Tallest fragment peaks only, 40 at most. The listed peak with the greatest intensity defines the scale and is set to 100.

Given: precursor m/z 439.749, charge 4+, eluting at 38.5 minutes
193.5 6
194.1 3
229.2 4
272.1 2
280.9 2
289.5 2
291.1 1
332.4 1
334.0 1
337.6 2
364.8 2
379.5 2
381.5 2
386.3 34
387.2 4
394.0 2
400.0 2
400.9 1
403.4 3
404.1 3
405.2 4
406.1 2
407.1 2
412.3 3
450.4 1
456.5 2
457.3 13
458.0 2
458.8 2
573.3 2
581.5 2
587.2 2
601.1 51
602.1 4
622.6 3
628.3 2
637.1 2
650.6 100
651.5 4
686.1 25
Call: (cam)-AREEGIRLFAVAPNR (less likely)
Fragment assignments: y4 2+ at 229.2 | y3 or a3 at 386.3 | y4 at 457.3 | b10 2+ at 601.1 | b11 2+ at 650.6 | b12 2+ at 686.1

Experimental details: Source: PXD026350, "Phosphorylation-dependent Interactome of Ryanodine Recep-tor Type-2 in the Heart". Sample: Mus musculus. Conditions of this sample: material: heart ventricle lysate. Proteolysis: trypsin. Precursors were fragmented using CID; instrument: LTQ Orbitrap Discovery. Fragments were measured at unit resolution, so match them within 0.5 m/z.